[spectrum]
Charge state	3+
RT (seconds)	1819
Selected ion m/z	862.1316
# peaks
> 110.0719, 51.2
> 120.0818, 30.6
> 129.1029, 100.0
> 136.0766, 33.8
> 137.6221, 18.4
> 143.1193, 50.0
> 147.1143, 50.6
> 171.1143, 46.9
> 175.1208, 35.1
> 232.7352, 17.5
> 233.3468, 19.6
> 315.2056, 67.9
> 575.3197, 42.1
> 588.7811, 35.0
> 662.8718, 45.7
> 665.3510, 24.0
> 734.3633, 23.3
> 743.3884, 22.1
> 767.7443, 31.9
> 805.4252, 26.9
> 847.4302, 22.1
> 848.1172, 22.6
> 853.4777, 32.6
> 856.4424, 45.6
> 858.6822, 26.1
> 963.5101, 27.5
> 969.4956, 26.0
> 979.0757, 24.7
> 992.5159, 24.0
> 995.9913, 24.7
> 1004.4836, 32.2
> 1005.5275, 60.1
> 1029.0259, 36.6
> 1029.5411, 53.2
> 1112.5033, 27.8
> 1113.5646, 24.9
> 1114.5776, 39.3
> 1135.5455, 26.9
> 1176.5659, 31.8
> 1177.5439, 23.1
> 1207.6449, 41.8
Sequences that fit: {"AVLDKMEAQLRPVETPMVPYPAK isolated at M+1": "20%", "AVLDKMEAQ(deam)LRPVETPMVPYPAK": "15%"}
Peak assignments, assuming the first: y1 = 147.1143, y3 = 315.2056, y5 = 575.3197, y7 = 805.4252, y17++ = 963.5101, y18++ = 1029.0259, b2 = 171.1143, y1-H2O = 129.1029, y10-H2O = 1114.5776, a2 = 143.1193, Imm-Y = 136.0766

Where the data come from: Sample: Acididesulfobacillus acetoxydans. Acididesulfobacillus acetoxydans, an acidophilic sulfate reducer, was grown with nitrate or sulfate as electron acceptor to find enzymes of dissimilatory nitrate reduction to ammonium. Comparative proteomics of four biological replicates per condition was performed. The sample: strain: DSM 29876; material: cells; medium: anoxic basal medium with glycerol and yeast extract; time: mid-exponential phase; treatment: nitrate as electron acceptor (20 mM nitrate). Digestion was done with trypsin. MS/MS on Orbitrap Exploris 480, fragmentation by HCD.